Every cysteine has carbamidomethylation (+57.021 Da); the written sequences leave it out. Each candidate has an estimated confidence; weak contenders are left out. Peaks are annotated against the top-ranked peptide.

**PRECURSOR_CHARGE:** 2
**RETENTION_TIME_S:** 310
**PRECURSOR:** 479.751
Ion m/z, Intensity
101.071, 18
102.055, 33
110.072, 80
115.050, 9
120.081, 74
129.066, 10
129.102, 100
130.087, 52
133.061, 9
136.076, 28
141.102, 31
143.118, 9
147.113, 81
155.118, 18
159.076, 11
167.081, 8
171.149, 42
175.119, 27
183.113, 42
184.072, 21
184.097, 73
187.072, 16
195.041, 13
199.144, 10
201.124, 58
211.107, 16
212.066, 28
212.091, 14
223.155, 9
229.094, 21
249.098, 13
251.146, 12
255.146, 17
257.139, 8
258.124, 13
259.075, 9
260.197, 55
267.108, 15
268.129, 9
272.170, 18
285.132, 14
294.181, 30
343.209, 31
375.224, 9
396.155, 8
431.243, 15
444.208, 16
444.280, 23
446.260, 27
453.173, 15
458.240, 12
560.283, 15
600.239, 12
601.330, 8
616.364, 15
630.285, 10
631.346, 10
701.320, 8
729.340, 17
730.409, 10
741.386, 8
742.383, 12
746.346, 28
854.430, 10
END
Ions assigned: y1 (147.11); y2 (260.20); y3 (375.22); y4 (446.26); y6 (616.36); y7 (730.41); b2 (229.09); y1-H2O (129.10); y1-NH3 (130.09); b2-NH3 (212.07)
Candidate sequences: {"NNNGIADLK": "99%"}
Mods: none; Explained intensity: 27%; Bond coverage: 6 of 8; Residues whose order the peaks leave open: G4-I5

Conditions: Cleavage enzyme: trypsin. Which instrument? Q Exactive HF.